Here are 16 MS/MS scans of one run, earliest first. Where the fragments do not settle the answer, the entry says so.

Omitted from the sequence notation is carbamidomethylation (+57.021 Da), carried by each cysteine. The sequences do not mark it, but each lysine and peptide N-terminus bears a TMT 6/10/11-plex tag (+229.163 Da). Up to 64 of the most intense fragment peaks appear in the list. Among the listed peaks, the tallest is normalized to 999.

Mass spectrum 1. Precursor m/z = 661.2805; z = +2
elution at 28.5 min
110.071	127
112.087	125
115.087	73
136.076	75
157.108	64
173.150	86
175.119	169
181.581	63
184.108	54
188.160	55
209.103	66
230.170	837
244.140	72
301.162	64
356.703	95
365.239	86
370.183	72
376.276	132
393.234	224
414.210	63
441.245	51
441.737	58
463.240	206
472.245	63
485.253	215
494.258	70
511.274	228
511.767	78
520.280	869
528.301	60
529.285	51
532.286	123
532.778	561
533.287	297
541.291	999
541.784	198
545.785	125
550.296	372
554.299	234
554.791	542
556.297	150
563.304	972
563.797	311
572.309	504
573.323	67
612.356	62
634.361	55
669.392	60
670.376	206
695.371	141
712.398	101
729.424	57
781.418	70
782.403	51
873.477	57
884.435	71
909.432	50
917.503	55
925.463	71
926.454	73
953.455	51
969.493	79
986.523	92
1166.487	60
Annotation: 230.170 (tag ion) | 393.234 (b1) | 175.119 (y1) | 556.297 (b2) | 695.371 (b3-NH3) | 112.087 (immonium R-NH3) | 712.398 (b3) | 365.239 (a1) | 136.076 (immonium Y) | 244.140 (y2-H3PO4) | 781.418 (b4-H2O) | 157.108 (y1-H2O) | 528.301 (a2) | 441.737 (b5-H3PO4++) | 782.403 (b4-NH3)
Proposed sequence: YYRST(+79.97)S(+79.97)R
Match confidence: 75%
Alternatives: YYRS(+79.97)TS(+79.97)R - 15%
The doubt is over which residue is modified.
Precursor neutral mass: 1320.546 Da

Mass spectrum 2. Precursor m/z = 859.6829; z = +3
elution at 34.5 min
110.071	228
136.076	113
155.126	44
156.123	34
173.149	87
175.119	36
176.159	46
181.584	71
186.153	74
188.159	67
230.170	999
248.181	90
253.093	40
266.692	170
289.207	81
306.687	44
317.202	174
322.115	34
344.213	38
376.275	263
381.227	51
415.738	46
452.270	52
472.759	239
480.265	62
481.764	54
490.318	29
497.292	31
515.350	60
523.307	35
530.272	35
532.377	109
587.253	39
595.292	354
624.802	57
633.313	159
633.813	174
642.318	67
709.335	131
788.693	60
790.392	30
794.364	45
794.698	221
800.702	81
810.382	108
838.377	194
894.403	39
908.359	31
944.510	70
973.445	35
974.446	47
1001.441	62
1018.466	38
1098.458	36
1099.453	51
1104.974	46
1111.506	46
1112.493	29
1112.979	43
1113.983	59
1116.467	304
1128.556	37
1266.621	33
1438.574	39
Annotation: 230.170 (tag ion) | 595.292 (b3) | 1116.467 (b7) | 376.275 (y1) | 472.759 (y6-H3PO4++) | 110.071 (immonium H) | 838.377 (b5) | 317.202 (b1) | 266.692 (y2++) | 709.335 (b4) | 136.076 (immonium Y) | 532.377 (y2) | 810.382 (a5) | 289.207 (a1) | 944.510 (y6-H3PO4) | 1001.441 (b6) | 480.265 (b2) | 515.350 (y2-NH3) | 452.270 (a2) | 381.227 (y4++) | 415.738 (y5-H3PO4++) | 253.093 (int DH) | 1098.458 (b7-H2O) | 530.272 (y7-H3PO4++) | 973.445 (a6)
Proposed sequence: SYDNEYDHS(+79.97)DNS(+79.97)NDRK
Match confidence: 99%
Chemical formula: C94[13C]8H153N27[15N]2O45P2; Calculated mass: 2576.0260 Da; Precursor neutral mass: 2576.027 Da; Stretches of unproven order: H8-S12, N13-D14

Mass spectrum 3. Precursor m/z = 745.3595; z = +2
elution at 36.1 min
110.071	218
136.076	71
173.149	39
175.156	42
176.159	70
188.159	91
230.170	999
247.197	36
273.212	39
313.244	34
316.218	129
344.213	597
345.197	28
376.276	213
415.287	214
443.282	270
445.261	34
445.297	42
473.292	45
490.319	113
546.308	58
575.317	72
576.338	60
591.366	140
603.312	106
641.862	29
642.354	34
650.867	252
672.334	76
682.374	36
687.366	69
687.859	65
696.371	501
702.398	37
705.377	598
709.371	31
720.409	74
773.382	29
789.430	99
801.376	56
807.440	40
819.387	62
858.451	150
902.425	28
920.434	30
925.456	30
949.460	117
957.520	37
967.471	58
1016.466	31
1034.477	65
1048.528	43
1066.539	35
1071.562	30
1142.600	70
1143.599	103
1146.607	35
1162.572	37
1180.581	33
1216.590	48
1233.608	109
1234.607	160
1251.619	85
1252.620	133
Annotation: 230.170 (tag ion) | 344.213 (b1) | 696.371 (precursor-H3PO4++) | 443.282 (b2) | 415.287 (a2) | 376.276 (y1) | 591.366 (y3) | 316.218 (a1) | 949.460 (y6-H3PO4) | 490.319 (y2) | 603.312 (b3) | 789.430 (y5-H3PO4) | 672.334 (b4-H3PO4) | 720.409 (y4) | 575.317 (a3) | 801.376 (b5-H3PO4) | 473.292 (y2-NH3) | 1048.528 (y7-H3PO4) | 702.398 (y4-H2O) | 1016.466 (b7-H3PO4) | 902.425 (b6-H3PO4)
Proposed sequence: NVCS(+79.97)ETNK
Match confidence: 99%
Chemical formula: C52[13C]8H103N14[15N]2O23PS; Calculated mass: 1488.7049 Da; Precursor neutral mass: 1488.704 Da; Stretches of unproven order: none

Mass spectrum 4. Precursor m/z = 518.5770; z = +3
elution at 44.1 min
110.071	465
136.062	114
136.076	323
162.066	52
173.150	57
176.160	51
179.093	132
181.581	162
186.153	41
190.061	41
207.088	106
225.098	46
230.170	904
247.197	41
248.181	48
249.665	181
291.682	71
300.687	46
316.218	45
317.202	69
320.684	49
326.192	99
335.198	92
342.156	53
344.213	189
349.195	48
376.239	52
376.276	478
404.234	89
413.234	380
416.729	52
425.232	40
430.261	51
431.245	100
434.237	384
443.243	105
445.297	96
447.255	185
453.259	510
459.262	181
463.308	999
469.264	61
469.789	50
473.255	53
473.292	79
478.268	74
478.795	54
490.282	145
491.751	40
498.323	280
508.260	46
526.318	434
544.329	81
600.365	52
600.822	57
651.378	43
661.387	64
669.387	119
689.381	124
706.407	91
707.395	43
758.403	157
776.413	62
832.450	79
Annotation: 463.308 (y2) | 230.170 (tag ion) | 376.276 (y1) | 110.071 (immonium H) | 526.318 (b3-H3PO4) | 413.234 (b2-H3PO4) | 136.076 (immonium Y) | 344.213 (b1) | 689.381 (b4-H3PO4) | 669.387 (y4-H3PO4) | 207.088 (int HS-H2O) | 445.297 (y2-H2O) | 335.198 (y4-H3PO4++) | 832.450 (y5-H3PO4) | 291.682 (y3-H2O++) | 416.729 (y5-H3PO4++) | 600.365 (y3) | 225.098 (int HS) | 300.687 (y3++) | 316.218 (a1)
Proposed sequence: NS(+79.97)IYS(+79.97)HSK
Match confidence: 99%
Chemical formula: C56[13C]8H104N14[15N]2O24P2; Calculated mass: 1552.7094 Da; Precursor neutral mass: 1552.709 Da; Stretches of unproven order: S2-S5

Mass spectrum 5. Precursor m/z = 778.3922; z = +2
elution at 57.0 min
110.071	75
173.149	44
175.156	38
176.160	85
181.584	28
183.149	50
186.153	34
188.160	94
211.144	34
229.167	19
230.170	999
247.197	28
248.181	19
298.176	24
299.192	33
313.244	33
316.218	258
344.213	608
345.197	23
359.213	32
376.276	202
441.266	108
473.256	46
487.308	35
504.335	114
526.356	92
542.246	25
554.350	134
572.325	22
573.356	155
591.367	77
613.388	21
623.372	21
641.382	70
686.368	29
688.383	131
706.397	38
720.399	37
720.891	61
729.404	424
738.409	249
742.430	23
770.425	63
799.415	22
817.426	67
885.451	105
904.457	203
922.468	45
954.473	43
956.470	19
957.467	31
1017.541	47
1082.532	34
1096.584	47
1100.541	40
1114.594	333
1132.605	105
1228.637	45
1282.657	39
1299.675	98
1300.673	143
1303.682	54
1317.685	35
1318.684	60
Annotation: 230.170 (tag ion) | 344.213 (b1) | 729.404 (precursor-H3PO4++) | 1114.594 (y8-H3PO4) | 316.218 (a1) | 904.457 (y6-H3PO4) | 376.276 (y1) | 573.356 (y3-H3PO4) | 554.350 (b3) | 688.383 (y4-H3PO4) | 504.335 (y2) | 441.266 (b2) | 885.451 (b6) | 526.356 (a3) | 641.382 (b4) | 817.426 (y5-H3PO4) | 770.425 (b5) | 183.149 (int PL-CO) | 1017.541 (y7-H3PO4) | 954.473 (b7-H3PO4) | 487.308 (y2-NH3) | 211.144 (int PL) | 1082.532 (b8-H3PO4) | 542.246 (int PLSED) | 298.176 (int PLS) | 742.430 (a5) | 613.388 (a4) | 623.372 (b4-H2O)
Proposed sequence: NPLSEDS(+79.97)QK
Match confidence: 99%
Chemical formula: C57[13C]8H109N14[15N]2O25P; Calculated mass: 1554.7696 Da; Precursor neutral mass: 1554.770 Da; Stretches of unproven order: none

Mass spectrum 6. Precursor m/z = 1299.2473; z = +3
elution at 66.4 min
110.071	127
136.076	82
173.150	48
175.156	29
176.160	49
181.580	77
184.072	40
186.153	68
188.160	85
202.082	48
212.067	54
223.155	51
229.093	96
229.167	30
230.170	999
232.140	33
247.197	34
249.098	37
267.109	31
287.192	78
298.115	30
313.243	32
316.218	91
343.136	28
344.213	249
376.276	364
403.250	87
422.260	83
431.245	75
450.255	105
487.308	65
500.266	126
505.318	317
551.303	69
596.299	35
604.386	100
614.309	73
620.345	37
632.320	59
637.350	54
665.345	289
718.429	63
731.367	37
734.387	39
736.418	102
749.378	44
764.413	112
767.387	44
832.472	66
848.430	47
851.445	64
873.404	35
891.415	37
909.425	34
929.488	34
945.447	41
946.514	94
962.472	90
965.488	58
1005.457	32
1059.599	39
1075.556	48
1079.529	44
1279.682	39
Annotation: 230.170 (tag ion) | 376.276 (y1) | 505.318 (y2) | 665.345 (b4) | 110.071 (immonium H) | 764.413 (b5) | 450.255 (b2) | 736.418 (a5) | 962.472 (y6) | 422.260 (a2) | 136.076 (immonium Y) | 287.192 (b1) | 551.303 (b3) | 487.308 (y2-H2O) | 851.445 (b6) | 965.488 (b7) | 637.350 (a4) | 1075.556 (y7) | 848.430 (y5) | 1079.529 (b8) | 945.447 (y6-NH3) | 734.387 (y4) | 620.345 (y3) | 343.136 (int NNN)
Proposed sequence: GYTNVSNNS(+79.97)FNNSNIYNNNNEHINNNDEK
Match confidence: 50%
Alternatives: GYTNVSNNSFNNS(+79.97)NIYNNNNEHINNNDEK - 35%; GYTNVSNNSFNNSNIY(+79.97)NNNNEHINNNDEK - 10%
The doubt is over which residue is modified.
Precursor neutral mass: 3894.720 Da

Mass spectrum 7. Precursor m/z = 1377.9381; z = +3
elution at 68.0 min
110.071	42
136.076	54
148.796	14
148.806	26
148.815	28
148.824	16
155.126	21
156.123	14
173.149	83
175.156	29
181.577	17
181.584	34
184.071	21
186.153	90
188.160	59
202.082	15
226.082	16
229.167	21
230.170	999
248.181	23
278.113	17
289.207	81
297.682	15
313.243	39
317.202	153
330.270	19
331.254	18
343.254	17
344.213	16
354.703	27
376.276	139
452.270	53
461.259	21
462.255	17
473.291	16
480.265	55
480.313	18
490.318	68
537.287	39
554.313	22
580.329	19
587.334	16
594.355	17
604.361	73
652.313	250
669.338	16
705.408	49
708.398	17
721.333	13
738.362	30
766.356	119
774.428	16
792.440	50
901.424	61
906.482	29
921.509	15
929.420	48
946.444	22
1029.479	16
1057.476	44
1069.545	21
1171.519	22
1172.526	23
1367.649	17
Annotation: 230.170 (tag ion) | 652.313 (b4) | 317.202 (b1) | 376.276 (y1) | 766.356 (b5) | 289.207 (a1) | 604.361 (y3) | 490.318 (y2) | 901.424 (a6) | 480.265 (b2) | 136.076 (immonium Y) | 452.270 (a2) | 792.440 (y5) | 705.408 (y4) | 929.420 (b6) | 1057.476 (b7) | 537.287 (b3) | 738.362 (a5) | 906.482 (y6) | 1172.526 (b8 13C) | 1171.519 (b8) | 1069.545 (y7) | 184.071 (int NS-H2O) | 278.113 (int NY) | 462.255 (b2-H2O) | 587.334 (y3-NH3) | 1029.479 (a7) | 473.291 (y2-NH3) | 774.428 (y5-H2O) | 202.082 (int NS)
Proposed sequence: SYGDNYQNCNVS(+79.97)EKNENINS(+79.97)NYNSTNNK
Match confidence: 90%
Alternatives: SYGDNYQNCNVSEKNENINS(+79.97)NY(+79.97)NSTNNK - 5%
The doubt is over which residue is modified.
Chemical formula: C156[13C]12H260N45[15N]3O67P2S; Calculated mass: 4130.7923 Da; Precursor neutral mass: 4130.792 Da; Stretches of unproven order: C9-N21

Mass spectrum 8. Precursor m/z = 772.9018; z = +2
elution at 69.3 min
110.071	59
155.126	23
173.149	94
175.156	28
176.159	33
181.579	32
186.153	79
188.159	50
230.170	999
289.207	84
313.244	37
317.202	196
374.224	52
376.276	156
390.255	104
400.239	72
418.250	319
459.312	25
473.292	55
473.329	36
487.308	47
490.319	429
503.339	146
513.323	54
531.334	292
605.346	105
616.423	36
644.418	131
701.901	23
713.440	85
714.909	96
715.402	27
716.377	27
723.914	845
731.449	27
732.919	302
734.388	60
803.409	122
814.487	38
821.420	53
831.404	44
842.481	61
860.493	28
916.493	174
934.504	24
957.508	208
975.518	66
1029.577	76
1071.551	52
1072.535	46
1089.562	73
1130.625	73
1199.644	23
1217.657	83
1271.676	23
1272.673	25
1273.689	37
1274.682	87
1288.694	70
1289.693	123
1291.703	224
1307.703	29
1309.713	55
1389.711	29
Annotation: 230.170 (tag ion) | 723.914 (precursor-H3PO4++) | 490.319 (y2) | 418.250 (b2) | 531.334 (b3) | 957.508 (b7-H3PO4) | 317.202 (b1) | 916.493 (y6-H3PO4) | 376.276 (y1) | 503.339 (a3) | 644.418 (b4) | 803.409 (y5-H3PO4) | 605.346 (y3) | 390.255 (a2) | 713.440 (b5-H3PO4) | 289.207 (a1) | 1029.577 (y7-H3PO4) | 1130.625 (y8-H3PO4) | 400.239 (b2-H2O) | 842.481 (b6-H3PO4) | 734.388 (y4) | 473.292 (y2-NH3) | 513.323 (b3-H2O) | 1071.551 (b8-H3PO4) | 616.423 (a4) | 716.377 (y4-H2O)
Proposed sequence: STLLS(+79.97)EDNK
Match confidence: 99%
Chemical formula: C57[13C]8H112N13[15N]2O25P; Calculated mass: 1543.7900 Da; Precursor neutral mass: 1543.789 Da; Stretches of unproven order: none

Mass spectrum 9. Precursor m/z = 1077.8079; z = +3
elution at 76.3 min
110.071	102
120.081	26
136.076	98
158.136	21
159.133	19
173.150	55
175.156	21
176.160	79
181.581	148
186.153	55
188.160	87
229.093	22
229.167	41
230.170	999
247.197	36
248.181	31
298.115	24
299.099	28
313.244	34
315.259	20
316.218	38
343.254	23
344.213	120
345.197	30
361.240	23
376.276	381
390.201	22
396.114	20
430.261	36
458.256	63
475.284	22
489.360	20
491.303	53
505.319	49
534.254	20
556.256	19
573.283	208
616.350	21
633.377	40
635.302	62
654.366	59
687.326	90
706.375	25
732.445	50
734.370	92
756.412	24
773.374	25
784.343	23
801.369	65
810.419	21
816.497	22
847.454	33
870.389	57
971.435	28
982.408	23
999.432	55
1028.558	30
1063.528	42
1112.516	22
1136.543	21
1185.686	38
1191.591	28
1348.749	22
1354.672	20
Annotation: 230.170 (tag ion) | 376.276 (y1) | 573.283 (b3) | 344.213 (b1) | 136.076 (immonium Y) | 687.326 (b4) | 801.369 (b5) | 458.256 (b2) | 654.366 (y3) | 870.389 (b6-H3PO4) | 999.432 (b7-H3PO4) | 491.303 (y2) | 316.218 (a1) | 1185.686 (y6) | 430.261 (a2) | 773.374 (a5) | 756.412 (y8++) | 784.343 (b5-NH3) | 1348.749 (y7) | 1112.516 (b8-H3PO4) | 556.256 (b3-NH3)
Proposed sequence: NNDNNS(+79.97)ELNNS(+79.97)DYYSSKYDK
Match confidence: 85%
Alternatives: NNDNNS(+79.97)ELNNSDY(+79.97)YSSKYDK - 10%
The doubt is over which residue is modified.
Chemical formula: C122[13C]12H204N31[15N]3O54P2; Calculated mass: 3230.4051 Da; Precursor neutral mass: 3230.402 Da; Stretches of unproven order: S6-D12, S15-K17

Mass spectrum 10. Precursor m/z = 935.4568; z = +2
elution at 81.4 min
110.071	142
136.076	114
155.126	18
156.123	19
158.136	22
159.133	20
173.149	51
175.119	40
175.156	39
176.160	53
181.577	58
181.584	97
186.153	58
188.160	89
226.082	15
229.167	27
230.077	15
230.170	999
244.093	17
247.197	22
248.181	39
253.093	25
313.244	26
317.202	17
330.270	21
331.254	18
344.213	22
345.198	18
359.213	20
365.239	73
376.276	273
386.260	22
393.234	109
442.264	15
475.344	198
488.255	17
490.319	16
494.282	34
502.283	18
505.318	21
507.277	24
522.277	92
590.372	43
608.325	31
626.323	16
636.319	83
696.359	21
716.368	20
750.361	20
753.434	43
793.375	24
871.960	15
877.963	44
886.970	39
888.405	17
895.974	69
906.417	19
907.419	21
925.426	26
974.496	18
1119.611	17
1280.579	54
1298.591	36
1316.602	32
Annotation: 230.170 (tag ion) | 376.276 (y1) | 475.344 (y2) | 136.076 (immonium Y) | 393.234 (b1) | 522.277 (b2) | 636.319 (b3) | 365.239 (a1) | 590.372 (y3) | 753.434 (y4) | 494.282 (a2) | 608.325 (a3) | 907.419 (b6-H3PO4 13C) | 906.417 (b6-H3PO4)
Proposed sequence: YENS(+79.97)SNIYDVK
Match confidence: 50%
Alternatives: YENSS(+79.97)NIYDVK - 45%
The doubt is over which residue is modified.
Precursor neutral mass: 1868.899 Da

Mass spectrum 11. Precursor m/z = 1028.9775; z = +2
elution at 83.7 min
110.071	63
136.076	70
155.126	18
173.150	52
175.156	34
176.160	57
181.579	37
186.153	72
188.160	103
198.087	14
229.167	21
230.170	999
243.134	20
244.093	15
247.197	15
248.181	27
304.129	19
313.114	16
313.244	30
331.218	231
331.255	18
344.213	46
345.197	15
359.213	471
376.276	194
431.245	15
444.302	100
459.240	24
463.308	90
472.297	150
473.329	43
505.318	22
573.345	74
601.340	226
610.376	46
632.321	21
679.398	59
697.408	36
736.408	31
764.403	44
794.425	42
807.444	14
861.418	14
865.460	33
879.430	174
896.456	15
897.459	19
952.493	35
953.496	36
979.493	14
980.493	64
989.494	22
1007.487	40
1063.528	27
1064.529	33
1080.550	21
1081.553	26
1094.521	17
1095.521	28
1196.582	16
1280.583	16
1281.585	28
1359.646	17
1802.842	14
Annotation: 230.170 (tag ion) | 359.213 (b1) | 331.218 (a1) | 601.340 (b3) | 376.276 (y1) | 879.430 (b5) | 472.297 (b2) | 444.302 (a2) | 463.308 (y2) | 573.345 (a3) | 136.076 (immonium Y) | 679.398 (y4-H3PO4) | 610.376 (y3) | 764.403 (b4) | 794.425 (y5-H3PO4) | 1007.487 (b6) | 953.496 (y7-H3PO4 13C) | 952.493 (y7-H3PO4) | 865.460 (y6-H3PO4) | 736.408 (a4) | 1081.553 (y8-H3PO4 13C) | 1080.550 (y8-H3PO4) | 243.134 (int IE) | 1094.521 (b7) | 1280.583 (b9) | 244.093 (int DQ) | 861.418 (b5-H2O) | 979.493 (a6)
Proposed sequence: EIEYDQSADS(+79.97)FSK
Match confidence: 99%
Chemical formula: C81[13C]8H136N17[15N]2O34P; Calculated mass: 2055.9444 Da; Precursor neutral mass: 2055.940 Da; Stretches of unproven order: A8-D9

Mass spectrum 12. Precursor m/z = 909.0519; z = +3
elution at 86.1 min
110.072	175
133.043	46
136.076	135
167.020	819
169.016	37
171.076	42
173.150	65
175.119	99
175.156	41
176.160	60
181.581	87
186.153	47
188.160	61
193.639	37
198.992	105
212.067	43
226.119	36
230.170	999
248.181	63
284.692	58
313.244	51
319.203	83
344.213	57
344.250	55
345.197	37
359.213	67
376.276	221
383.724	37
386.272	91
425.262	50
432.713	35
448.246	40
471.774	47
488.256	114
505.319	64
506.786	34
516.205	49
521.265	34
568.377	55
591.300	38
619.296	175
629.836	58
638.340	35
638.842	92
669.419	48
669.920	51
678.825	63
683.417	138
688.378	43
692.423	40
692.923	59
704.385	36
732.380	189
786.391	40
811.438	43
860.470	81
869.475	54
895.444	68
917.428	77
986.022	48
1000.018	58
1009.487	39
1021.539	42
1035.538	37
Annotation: 230.170 (tag ion) | 732.380 (b4) | 619.296 (b3) | 110.072 (immonium H) | 136.076 (immonium Y) | 488.256 (b2) | 175.119 (y1) | 917.428 (y7-H3PO4) | 895.444 (b5) | 359.213 (b1) | 425.262 (y3) | 786.391 (y6-H3PO4) | 1009.487 (b6) | 591.300 (a3) | 704.385 (a4)
Proposed sequence: EEMLYNNNNNNMMS(+79.97)YEHIR
Match confidence: 98%
Chemical formula: C107[13C]4H171N31[15N]O40PS3; Calculated mass: 2724.1335 Da; Precursor neutral mass: 2724.134 Da; Stretches of unproven order: N7-E16, H17-I18

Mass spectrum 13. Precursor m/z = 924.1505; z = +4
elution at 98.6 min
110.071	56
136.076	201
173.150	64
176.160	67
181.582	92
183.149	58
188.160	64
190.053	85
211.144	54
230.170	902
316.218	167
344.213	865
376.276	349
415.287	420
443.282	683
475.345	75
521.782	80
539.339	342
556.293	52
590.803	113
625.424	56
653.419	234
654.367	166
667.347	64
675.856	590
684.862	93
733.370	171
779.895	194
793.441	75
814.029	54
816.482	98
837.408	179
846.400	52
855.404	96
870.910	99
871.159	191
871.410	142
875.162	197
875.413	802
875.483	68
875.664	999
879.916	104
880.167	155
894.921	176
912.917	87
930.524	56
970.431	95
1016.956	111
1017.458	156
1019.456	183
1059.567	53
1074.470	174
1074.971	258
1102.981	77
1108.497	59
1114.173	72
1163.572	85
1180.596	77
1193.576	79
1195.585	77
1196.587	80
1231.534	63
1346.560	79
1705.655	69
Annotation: 230.170 (tag ion) | 344.213 (b1) | 443.282 (b2) | 415.287 (a2) | 376.276 (y1) | 539.339 (y2) | 1074.971 (b16++ 13C) | 653.419 (b4) | 136.076 (immonium Y) | 779.895 (b11++) | 837.408 (b12++) | 894.921 (b13++) | 1074.470 (b16++) | 316.218 (a1) | 654.367 (y3) | 1017.458 (b15++ 13C) | 1016.956 (b15++) | 816.482 (b5) | 521.782 (y6++) | 1102.981 (b17++) | 793.441 (y4-NH3) | 183.149 (int PL-CO) | 625.424 (a4) | 930.524 (b6) | 211.144 (int PL) | 1059.567 (b7) | 556.293 (y7-H3PO4++)
Proposed sequence: NVPLYNERNNDDDEDDGIS(+79.97)S(+79.97)TMRDYK
Match confidence: 90%
Alternatives: NVPLYNERNNDDDEDDGIS(+79.97)ST(+79.97)MRDYK - 5%
The doubt is over which residue is modified.
Chemical formula: C141[13C]8H233N39[15N]2O62P2S; Calculated mass: 3692.5745 Da; Precursor neutral mass: 3692.573 Da; Stretches of unproven order: P3-L4, R8-D11, E14-D15, I18-S20, T21-R23

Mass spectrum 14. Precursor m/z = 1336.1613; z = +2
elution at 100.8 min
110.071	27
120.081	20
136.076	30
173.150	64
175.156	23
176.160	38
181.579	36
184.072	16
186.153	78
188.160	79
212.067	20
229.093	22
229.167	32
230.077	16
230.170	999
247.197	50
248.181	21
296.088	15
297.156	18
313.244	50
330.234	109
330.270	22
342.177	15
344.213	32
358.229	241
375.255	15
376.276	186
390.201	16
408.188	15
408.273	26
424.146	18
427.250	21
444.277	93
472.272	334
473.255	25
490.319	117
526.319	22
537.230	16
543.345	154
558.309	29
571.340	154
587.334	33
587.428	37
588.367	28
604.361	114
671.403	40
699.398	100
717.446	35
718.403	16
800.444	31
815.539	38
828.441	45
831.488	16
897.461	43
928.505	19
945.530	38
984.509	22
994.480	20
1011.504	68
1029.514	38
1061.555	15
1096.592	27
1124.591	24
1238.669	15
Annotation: 230.170 (tag ion) | 472.272 (b2) | 358.229 (b1) | 376.276 (y1) | 543.345 (a3) | 571.340 (b3) | 490.319 (y2) | 604.361 (y3) | 330.234 (a1) | 699.398 (b4) | 444.277 (a2) | 1011.504 (b7-H3PO4) | 828.441 (b5) | 897.461 (b6-H3PO4) | 671.403 (a4) | 945.530 (y6) | 717.446 (y4) | 587.334 (y3-NH3) | 800.444 (a5) | 1124.591 (b8-H3PO4) | 229.093 (int NN) | 120.081 (immonium F) | 928.505 (y6-NH3) | 230.077 (int DN) | 831.488 (y5) | 390.201 (int LFE) | 342.177 (int NVQ)
Proposed sequence: QNVQES(+79.97)NILFEDNNLNNK
Match confidence: 99%
Chemical formula: C105[13C]8H182N29[15N]2O41P; Calculated mass: 2670.3056 Da; Precursor neutral mass: 2670.308 Da; Stretches of unproven order: S6-D12

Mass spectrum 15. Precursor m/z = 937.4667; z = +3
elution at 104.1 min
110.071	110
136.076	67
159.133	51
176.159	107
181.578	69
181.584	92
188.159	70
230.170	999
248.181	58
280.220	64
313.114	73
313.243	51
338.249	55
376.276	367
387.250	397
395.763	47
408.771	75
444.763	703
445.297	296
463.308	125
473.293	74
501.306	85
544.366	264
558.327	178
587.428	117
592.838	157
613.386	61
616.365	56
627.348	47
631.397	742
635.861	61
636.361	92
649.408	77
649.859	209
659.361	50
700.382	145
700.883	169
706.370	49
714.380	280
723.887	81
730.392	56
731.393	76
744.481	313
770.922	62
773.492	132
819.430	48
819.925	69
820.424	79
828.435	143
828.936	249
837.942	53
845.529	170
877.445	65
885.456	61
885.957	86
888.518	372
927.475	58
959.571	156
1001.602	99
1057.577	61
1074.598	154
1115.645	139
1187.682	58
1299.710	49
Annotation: 230.170 (tag ion) | 631.397 (y4-H3PO4) | 444.763 (b4++) | 387.250 (b3++) | 888.518 (b4) | 376.276 (y1) | 744.481 (y5-H3PO4) | 445.297 (y2-H3PO4) | 714.380 (b9-H3PO4++) | 544.366 (y3-H3PO4) | 828.936 (b11-H3PO4++ 13C) | 649.859 (b8-H3PO4++) | 558.327 (b6++) | 845.529 (y6-H3PO4) | 592.838 (b7-H3PO4++) | 959.571 (y7-H3PO4) | 1074.598 (y8-H3PO4) | 828.435 (b11-H3PO4++) | 1115.645 (b6) | 773.492 (b3) | 587.428 (b1) | 1001.602 (b5) | 885.957 (b12-H3PO4++ 13C) | 501.306 (b5++) | 770.922 (b10-H3PO4++) | 885.456 (b12-H3PO4++) | 1187.682 (y9-H3PO4)
Proposed sequence: KADDLNS(+79.97)NELDNTLSVS(+79.97)K
Match confidence: 70%
Alternatives: KADDLNS(+79.97)NELDNTLS(+79.97)VSK - 25%
The doubt is over which residue is modified.
Precursor neutral mass: 2809.378 Da

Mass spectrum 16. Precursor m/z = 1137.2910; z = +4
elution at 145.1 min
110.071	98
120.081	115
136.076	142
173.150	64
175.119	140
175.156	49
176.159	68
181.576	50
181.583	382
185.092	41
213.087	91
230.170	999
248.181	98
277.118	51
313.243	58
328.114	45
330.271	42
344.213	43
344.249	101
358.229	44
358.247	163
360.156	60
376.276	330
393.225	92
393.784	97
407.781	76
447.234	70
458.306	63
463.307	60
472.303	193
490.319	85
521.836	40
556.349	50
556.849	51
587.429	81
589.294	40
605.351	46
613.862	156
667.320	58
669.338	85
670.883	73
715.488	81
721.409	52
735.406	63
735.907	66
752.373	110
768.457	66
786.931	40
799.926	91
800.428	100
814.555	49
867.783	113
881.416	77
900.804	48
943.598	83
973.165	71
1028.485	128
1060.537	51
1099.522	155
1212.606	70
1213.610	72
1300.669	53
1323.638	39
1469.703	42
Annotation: 230.170 (tag ion) | 472.303 (b4++) | 358.247 (b2++) | 613.862 (b7-H3PO4++) | 1099.522 (y9-CH4SO) | 175.119 (y1) | 1028.485 (y8-CH4SO) | 120.081 (immonium F) | 752.373 (y6-CH4SO) | 800.428 (b10-H3PO4++ 13C) | 393.225 (y3) | 799.926 (b10-H3PO4++) | 669.338 (y5) | 943.598 (b4) | 587.429 (b1) | 715.488 (b2) | 881.416 (y7-CH4SO) | 407.781 (b3++) | 670.883 (b8-H3PO4++) | 1213.610 (y10-CH4SO 13C) | 1212.606 (y10-CH4SO) | 735.907 (b9-H3PO4++ 13C) | 735.406 (b9-H3PO4++) | 1300.669 (b17-H3PO4++) | 556.849 (b6-H3PO4++ 13C) | 556.349 (b6-H3PO4++) | 814.555 (b3) | 1469.703 (y12-CH4SO) | 521.836 (b5++)
Proposed sequence: KQVEVS(+79.97)DNEEAADKEEEVTDEQLAFEM(+15.99)FEFAR
Match confidence: 90%
Chemical formula: C185[13C]12H305N43[15N]3O72PS; Calculated mass: 4545.1391 Da; Precursor neutral mass: 4545.135 Da; Stretches of unproven order: S6-M27, F28-E29, F30-A31

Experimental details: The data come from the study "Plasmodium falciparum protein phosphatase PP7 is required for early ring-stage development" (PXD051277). Material from Plasmodium falciparum 3D7 was analysed. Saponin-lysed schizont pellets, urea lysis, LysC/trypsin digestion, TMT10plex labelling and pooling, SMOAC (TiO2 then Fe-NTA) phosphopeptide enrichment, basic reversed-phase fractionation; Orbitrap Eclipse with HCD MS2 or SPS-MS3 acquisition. Sample conditions: strain: 3D7 DiCre PP7-HA:loxP; material: schizonts (saponin-lysed parasite pellet); medium: RPMI 1640 with Albumax II in human erythrocytes; extract: SMOAC phosphopeptide enrichment, basic reversed-phase fractionation; tmt channels: vehicle (DMSO) vs rapamycin-induced PP7 disruption, 5 each; fraction: fraction 4. Enzyme used for proteolysis: trypsin. Run on Orbitrap Eclipse, fragmented with HCD.